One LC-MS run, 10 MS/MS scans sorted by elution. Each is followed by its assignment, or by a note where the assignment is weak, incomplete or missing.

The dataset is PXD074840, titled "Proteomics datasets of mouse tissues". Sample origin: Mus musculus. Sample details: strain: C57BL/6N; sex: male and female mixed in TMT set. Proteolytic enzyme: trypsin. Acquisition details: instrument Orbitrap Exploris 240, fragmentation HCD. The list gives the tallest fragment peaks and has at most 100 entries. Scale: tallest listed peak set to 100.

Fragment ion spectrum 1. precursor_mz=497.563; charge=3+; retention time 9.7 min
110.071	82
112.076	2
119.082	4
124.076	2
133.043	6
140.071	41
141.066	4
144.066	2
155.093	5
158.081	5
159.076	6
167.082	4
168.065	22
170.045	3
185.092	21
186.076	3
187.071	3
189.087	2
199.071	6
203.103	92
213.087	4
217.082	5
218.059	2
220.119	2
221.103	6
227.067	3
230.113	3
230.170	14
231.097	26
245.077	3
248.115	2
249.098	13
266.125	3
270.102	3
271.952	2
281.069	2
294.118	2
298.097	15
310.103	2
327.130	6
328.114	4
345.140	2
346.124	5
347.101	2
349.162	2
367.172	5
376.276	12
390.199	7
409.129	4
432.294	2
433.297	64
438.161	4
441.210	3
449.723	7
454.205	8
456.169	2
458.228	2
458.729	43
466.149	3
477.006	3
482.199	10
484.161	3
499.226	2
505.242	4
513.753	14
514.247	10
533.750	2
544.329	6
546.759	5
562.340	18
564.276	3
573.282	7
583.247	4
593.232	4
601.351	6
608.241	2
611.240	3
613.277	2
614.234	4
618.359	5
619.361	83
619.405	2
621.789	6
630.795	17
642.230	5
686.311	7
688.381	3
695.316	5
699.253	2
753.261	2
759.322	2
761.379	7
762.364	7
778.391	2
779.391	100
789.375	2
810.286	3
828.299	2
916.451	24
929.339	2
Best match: TEDTQHC[Carbamidomethyl]GEGK[TMT6plex] (0.99)
Share of listed intensity explained: 76% | Observed mass: 1489.667 Da
Assigned peaks: 110.07 H immonium; 133.04 C(cam) immonium; 159.08 internal-GE-CO; 187.07 internal-GE; 189.09 internal-DT-CO; 199.07 internal-DT-H2O; 203.10 a_2; 213.09 b_2-H2O; 217.08 internal-DT; 218.06 internal-C[Carbamidomethyl]G; 227.07 internal-ED-H2O; 230.11 internal-TQ; 230.17 intact tag; 231.10 b_2; 245.08 internal-ED; 266.13 internal-QH; 270.10 internal-HC[Carbamidomethyl]-CO; 298.10 internal-HC[Carbamidomethyl]; 327.13 internal-DTQ-H2O; 328.11 b_3-H2O; 345.14 internal-DTQ; 346.12 b_3; 347.10 internal-C[Carbamidomethyl]GE; 349.16 internal-TQH-H2O; 367.17 internal-TQH; 376.28 y_1; 390.20 y_5 2+; 433.30 y_2; 449.72 y_6-H2O 2+; 456.17 b_8-H2O 2+; 458.73 y_6 2+; 482.20 internal-DTQH; 484.16 internal-HC[Carbamidomethyl]GE; 513.75 y_7-H2O 2+; 514.25 y_7-NH3 2+; 544.33 y_3-H2O; 562.34 y_3; 564.28 y_8-H2O 2+; 573.28 y_8 2+; 601.35 y_4-H2O; 619.36 y_4; 621.79 y_9-H2O 2+; 630.80 y_9 2+; 686.31 y_10-H2O 2+; 695.32 y_10 2+; 761.38 y_5-H2O; 762.36 y_5-NH3; 779.39 y_5; 916.45 y_6; 929.34 b_8

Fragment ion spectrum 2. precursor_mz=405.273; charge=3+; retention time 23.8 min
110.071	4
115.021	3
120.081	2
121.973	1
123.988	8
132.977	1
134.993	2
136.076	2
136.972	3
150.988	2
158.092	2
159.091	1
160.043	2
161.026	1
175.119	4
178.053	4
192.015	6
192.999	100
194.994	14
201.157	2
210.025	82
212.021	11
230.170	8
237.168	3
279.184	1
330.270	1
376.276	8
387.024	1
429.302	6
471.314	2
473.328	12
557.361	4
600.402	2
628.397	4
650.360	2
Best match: K[TMT6plex]AQALPK[TMT6plex] (0.60)
Observed mass: 1212.797 Da
Assigned peaks: 230.17 intact tag; 237.17 y_2 2+; 279.18 b_3 2+; 330.27 a_1; 376.28 y_1; 429.30 b_2; 473.33 y_2; 557.36 b_3; 600.40 a_4; 628.40 b_4

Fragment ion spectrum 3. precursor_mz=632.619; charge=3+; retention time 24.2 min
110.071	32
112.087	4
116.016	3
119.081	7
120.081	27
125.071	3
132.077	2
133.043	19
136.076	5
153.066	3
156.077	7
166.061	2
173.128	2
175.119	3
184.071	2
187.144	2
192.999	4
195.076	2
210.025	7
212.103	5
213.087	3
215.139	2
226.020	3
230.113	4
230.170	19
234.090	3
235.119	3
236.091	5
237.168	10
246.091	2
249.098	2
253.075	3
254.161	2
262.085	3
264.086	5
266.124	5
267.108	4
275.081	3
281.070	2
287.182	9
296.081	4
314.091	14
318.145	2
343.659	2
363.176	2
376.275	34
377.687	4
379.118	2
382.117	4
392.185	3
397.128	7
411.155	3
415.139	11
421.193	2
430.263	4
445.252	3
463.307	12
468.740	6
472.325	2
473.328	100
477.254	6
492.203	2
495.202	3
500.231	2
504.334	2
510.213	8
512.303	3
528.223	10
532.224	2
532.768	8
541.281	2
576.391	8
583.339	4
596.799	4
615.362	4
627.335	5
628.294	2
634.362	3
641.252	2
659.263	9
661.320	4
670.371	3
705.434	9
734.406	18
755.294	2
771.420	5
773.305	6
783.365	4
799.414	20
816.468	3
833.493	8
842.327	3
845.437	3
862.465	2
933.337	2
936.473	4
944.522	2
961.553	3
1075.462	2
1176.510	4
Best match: C[Carbamidomethyl]H[Oxidation]TIMNC[Carbamidomethyl]TQTC[Carbamidomethyl]PK[TMT6plex] (0.99)
Share of listed intensity explained: 53% | Observed mass: 1894.835 Da
Assigned peaks: 110.07 H immonium; 133.04 a_1; 187.14 internal-TI-CO; 212.10 internal-TQ-H2O; 215.14 internal-TI; 230.11 internal-TQ; 230.17 intact tag; 234.09 internal-C[Carbamidomethyl]T-CO; 237.17 y_2 2+; 246.09 internal-MN; 262.09 internal-C[Carbamidomethyl]T; 275.08 internal-NC[Carbamidomethyl]; 296.08 b_2-H2O; 314.09 b_2; 376.28 y_1; 397.13 b_3-H2O; 415.14 b_3; 473.33 y_2; 500.23 a_4; 510.21 b_4-H2O; 528.22 b_4; 641.25 b_5-H2O; 659.26 b_5; 734.41 y_4; 755.29 b_6-H2O; 773.31 b_6; 783.37 y_11-NH3 2+; 845.44 y_5-NH3; 862.47 y_5; 933.34 b_7

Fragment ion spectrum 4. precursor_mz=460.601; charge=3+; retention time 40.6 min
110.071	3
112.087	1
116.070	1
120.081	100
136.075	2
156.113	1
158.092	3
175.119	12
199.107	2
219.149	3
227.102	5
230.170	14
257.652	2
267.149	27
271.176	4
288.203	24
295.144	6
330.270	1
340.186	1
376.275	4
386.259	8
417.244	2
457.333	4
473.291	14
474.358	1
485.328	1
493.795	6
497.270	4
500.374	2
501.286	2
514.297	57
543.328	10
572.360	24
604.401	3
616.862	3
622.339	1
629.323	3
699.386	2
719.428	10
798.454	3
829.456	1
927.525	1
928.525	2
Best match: FFVK[TMT6plex]DPEIR (0.99)
Share of listed intensity explained: 90% | Observed mass: 1378.781 Da
Assigned peaks: 112.09 R-NH3 immonium; 120.08 F immonium; 158.09 y_1-NH3; 175.12 y_1; 199.11 internal-PE-CO; 227.10 internal-PE; 230.17 intact tag; 257.65 y_4 2+; 267.15 a_2; 271.18 y_2-NH3; 288.20 y_2; 295.14 b_2; 340.19 internal-PEI; 417.24 y_3; 457.33 internal-VK[TMT6plex]; 473.29 internal-K[TMT6plex]D; 493.80 y_6 2+; 497.27 y_4-NH3; 514.30 y_4; 543.33 y_7 2+; 572.36 internal-VK[TMT6plex]D; 604.40 internal-FVK[TMT6plex]; 616.86 y_8 2+; 629.32 y_5; 699.39 internal-K[TMT6plex]DPE; 719.43 internal-FVK[TMT6plex]D

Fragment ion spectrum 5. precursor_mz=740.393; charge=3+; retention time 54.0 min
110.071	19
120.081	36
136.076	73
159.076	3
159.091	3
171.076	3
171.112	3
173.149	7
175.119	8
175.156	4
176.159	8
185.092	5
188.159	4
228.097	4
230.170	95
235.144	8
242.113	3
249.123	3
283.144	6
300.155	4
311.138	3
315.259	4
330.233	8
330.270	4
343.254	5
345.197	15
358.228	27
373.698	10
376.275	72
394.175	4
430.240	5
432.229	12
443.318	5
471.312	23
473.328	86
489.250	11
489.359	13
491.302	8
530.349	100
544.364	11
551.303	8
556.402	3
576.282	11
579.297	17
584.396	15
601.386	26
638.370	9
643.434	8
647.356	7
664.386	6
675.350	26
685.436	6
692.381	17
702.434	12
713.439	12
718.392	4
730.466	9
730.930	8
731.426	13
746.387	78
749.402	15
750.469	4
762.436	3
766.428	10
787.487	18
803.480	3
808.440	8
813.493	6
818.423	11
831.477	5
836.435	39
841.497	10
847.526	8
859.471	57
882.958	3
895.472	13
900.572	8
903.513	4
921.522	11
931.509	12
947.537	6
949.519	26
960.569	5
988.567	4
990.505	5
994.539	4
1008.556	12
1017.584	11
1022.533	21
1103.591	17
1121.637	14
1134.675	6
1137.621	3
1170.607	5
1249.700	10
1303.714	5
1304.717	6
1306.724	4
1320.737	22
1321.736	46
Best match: [TMT6plex]-SGDSVAIYFTSGTTGAPK[TMT6plex] via the M+2 peak (0.90)
Share of listed intensity explained: 43% | Observed mass: 2218.157 Da (M+2 peak)
Assigned peaks: 120.08 F immonium; 136.08 Y immonium; 230.17 intact tag; 376.28 y_1; 473.33 y_2; 489.25 b_3; 544.36 y_3; 576.28 b_4; 601.39 y_4; 647.36 a_5; 675.35 b_5; 702.43 y_5; 718.39 a_6; 746.39 b_6; 803.48 y_6; 831.48 a_7; 859.47 b_7; 947.54 y_8; 994.54 a_8; 1022.53 b_8

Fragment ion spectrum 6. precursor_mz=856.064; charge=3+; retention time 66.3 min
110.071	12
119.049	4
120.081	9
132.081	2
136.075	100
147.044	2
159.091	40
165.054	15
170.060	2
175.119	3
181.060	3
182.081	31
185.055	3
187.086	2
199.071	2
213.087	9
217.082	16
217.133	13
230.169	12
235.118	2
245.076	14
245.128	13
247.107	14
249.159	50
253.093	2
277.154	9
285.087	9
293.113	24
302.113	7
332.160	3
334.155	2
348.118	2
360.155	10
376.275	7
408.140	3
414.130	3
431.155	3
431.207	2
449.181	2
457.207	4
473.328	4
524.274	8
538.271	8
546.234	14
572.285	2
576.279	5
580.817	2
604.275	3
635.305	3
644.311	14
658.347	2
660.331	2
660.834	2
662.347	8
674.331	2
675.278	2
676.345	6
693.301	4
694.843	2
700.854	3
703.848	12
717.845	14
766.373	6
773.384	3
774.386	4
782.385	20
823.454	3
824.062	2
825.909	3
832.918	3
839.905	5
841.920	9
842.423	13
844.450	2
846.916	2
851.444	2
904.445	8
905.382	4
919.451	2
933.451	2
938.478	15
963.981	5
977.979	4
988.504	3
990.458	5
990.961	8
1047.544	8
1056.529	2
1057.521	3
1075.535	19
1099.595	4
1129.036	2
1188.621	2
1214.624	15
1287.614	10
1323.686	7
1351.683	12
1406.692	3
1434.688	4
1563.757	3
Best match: YISGSSFK[TMT6plex]DHPDFPFWDEY (0.85)
Share of listed intensity explained: 60% | Observed mass: 2565.170 Da
Assigned peaks: 110.07 H immonium; 120.08 F immonium; 136.08 Y immonium; 159.09 W immonium; 182.08 y_1; 213.09 internal-PD; 217.08 internal-DE-CO; 217.13 internal-FP-CO; 230.17 intact tag; 235.12 internal-HP; 245.08 internal-DE; 245.13 internal-FP; 249.16 a_2; 253.09 internal-DH; 277.15 b_2; 293.11 y_2-H2O; 302.11 internal-WD; 334.16 internal-FW; 360.16 internal-PDF; 408.14 y_3-H2O; 431.16 internal-WDE; 431.21 internal-PFW; 449.18 internal-FWD; 457.21 internal-PDFP; 546.23 internal-PFWD; 604.28 internal-PDFPF; 675.28 internal-PFWDE; 676.35 b_10 2+; 773.38 b_12-H2O 2+; 782.39 b_12 2+; 846.92 b_13-H2O 2+; 904.45 b_14 2+; 977.98 b_15 2+; 1099.60 b_8; 1214.62 b_9; 1323.69 a_10; 1351.68 b_10; 1563.76 b_12

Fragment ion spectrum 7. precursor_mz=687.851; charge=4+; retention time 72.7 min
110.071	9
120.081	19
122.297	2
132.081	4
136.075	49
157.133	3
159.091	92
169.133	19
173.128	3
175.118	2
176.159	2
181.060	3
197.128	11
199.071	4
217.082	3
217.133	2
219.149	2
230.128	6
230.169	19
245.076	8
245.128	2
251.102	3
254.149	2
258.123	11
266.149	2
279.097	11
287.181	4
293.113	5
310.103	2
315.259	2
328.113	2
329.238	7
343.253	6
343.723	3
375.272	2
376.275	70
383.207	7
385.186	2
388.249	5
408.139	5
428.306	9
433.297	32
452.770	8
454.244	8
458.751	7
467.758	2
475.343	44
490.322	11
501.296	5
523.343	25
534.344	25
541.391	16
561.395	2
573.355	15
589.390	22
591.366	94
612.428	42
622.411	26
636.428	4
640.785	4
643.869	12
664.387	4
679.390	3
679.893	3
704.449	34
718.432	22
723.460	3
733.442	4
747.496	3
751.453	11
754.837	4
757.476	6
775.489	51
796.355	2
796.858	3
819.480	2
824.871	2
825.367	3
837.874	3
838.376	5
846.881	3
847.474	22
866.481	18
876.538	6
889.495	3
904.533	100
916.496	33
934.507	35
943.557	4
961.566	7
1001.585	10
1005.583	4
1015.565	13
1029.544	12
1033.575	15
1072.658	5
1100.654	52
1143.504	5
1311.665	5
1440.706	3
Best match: WC[Carbamidomethyl]ERPEWVHLDTTPFASLFK[TMT6plex] (0.85)
Share of listed intensity explained: 19% | Observed mass: 2747.375 Da
Assigned peaks: 110.07 H immonium; 120.08 F immonium; 159.09 W immonium; 230.17 intact tag; 376.28 y_1; 523.34 y_2; 636.43 y_3; 640.79 b_9 2+; 723.46 y_4; 754.84 b_11 2+; 796.36 b_12-H2O 2+; 796.86 b_12-NH3 2+; 846.88 b_13-H2O 2+; 1143.50 b_8

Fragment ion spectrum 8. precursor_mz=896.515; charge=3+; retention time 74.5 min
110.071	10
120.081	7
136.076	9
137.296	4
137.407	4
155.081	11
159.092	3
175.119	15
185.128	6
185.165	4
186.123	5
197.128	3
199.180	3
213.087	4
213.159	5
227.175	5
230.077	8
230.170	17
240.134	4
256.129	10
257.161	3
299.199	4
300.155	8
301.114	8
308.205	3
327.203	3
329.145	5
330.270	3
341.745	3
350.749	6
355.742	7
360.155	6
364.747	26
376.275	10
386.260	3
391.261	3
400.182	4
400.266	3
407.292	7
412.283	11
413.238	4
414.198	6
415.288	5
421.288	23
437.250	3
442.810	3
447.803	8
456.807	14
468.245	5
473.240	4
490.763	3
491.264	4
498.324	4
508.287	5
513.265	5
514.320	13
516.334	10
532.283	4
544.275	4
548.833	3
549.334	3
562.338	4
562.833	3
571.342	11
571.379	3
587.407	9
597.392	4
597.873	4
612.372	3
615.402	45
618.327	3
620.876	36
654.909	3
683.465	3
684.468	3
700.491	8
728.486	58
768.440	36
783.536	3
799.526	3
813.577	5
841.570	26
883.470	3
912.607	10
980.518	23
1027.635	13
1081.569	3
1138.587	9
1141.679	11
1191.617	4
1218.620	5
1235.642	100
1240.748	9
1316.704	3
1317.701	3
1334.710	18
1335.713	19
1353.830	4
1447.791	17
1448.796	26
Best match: K[TMT6plex]GTVLLADNVIVPGTPDFLAYVR (0.95)
Share of listed intensity explained: 88% | Observed mass: 2686.523 Da
Assigned peaks: 120.08 F immonium; 136.08 Y immonium; 155.08 internal-PG; 175.12 y_1; 185.13 internal-LA; 185.17 internal-VL-CO; 197.13 internal-VP; 199.18 internal-LL-CO; 213.09 internal-PD; 213.16 internal-VL; 227.18 internal-LL; 230.08 internal-DN; 230.17 intact tag; 256.13 internal-PGT; 257.16 y_2-NH3; 299.20 b_4-H2O 2+; 300.16 internal-LAD; 301.11 internal-ADN; 308.21 b_4 2+; 327.20 internal-NVI; 329.15 internal-DNV; 330.27 a_1; 355.74 b_5-H2O 2+; 360.16 internal-PDF; 364.75 b_5 2+; 400.18 internal-ADNV; 412.28 b_6-H2O 2+; 413.24 internal-LLAD; 414.20 internal-LADN; 415.29 b_2; 421.29 b_6 2+; 437.25 y_3; 447.80 b_7-H2O 2+; 456.81 b_7 2+; 473.24 internal-PDFL; 490.76 y_8 2+; 491.26 y_4-NH3; 498.32 b_3-H2O; 508.29 y_4; 514.32 b_8 2+; 516.33 b_3; 532.28 y_9-H2O 2+; 544.28 internal-PDFLA; 562.34 b_9-H2O 2+; 562.83 b_9-NH3 2+; 571.34 b_9 2+; 587.41 a_4; 597.39 b_4-H2O; 615.40 b_4; 618.33 y_11 2+; 620.88 b_10 2+; 700.49 a_5; 728.49 b_5; 768.44 y_6; 813.58 a_6; 841.57 b_6; 883.47 y_7; 912.61 b_7; 980.52 y_8; 1027.64 b_8; 1081.57 y_9; 1138.59 y_10; 1141.68 b_9; 1218.62 y_11-NH3; 1235.64 y_11; 1240.75 b_10; 1316.70 y_12-H2O; 1317.70 y_12-H2O iso1; 1334.71 y_12; 1335.71 y_12 iso1; 1353.83 b_11; 1447.79 y_13; 1448.80 y_13 iso1

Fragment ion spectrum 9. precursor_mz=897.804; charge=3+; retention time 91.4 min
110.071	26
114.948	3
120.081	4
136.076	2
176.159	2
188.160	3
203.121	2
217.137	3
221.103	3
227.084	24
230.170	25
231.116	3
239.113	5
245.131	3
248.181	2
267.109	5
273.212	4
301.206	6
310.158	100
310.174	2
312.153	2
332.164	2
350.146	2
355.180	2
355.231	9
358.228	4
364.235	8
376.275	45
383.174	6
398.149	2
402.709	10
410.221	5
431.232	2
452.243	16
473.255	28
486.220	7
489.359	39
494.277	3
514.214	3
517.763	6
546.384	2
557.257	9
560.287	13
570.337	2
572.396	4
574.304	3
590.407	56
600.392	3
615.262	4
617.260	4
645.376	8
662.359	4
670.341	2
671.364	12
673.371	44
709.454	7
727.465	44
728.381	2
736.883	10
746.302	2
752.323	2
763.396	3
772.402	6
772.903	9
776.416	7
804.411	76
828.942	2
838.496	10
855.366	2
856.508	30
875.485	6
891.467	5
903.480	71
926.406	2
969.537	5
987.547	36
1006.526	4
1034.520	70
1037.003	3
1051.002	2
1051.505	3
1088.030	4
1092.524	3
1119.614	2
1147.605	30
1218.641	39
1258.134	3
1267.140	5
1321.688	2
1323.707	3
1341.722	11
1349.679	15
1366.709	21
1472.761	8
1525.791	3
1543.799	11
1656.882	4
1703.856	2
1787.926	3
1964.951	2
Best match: none found
Observed mass: 2690.390 Da

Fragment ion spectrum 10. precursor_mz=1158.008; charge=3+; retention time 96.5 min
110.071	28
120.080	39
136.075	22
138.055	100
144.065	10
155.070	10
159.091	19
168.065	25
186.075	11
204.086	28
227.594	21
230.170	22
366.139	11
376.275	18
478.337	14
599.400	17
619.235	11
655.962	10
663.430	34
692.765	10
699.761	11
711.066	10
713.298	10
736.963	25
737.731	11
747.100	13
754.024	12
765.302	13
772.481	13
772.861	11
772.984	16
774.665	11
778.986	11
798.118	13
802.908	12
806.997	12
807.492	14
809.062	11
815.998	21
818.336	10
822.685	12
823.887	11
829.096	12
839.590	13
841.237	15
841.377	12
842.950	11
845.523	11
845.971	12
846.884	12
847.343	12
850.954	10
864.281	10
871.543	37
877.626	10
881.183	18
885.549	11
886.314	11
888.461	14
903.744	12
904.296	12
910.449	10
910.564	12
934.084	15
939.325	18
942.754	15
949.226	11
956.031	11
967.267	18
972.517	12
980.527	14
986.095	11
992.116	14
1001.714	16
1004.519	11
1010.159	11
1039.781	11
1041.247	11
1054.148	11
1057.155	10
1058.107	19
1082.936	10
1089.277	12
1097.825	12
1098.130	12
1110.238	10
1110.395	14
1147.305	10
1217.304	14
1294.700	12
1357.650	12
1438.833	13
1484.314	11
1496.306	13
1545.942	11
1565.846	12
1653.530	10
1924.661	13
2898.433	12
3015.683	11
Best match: [TMT6plex]-K[TMT6plex]AIALLEQFASMTGIPEDIIPVAVEK[TMT6plex] via the M+1 peak (0.90)
Share of listed intensity explained: 20% | Observed mass: 3471.002 Da (M+1 peak)
Assigned peaks: 120.08 F immonium; 230.17 intact tag; 376.28 y_1; 478.34 b_5 2+; 599.40 b_7 2+; 663.43 b_8 2+; 736.96 b_9 2+; 772.48 b_10 2+; 772.98 b_10 2+ iso1; 807.00 b_11-H2O 2+; 807.49 b_11-NH3 2+; 816.00 b_11 2+; 871.54 y_6; 1438.83 y_11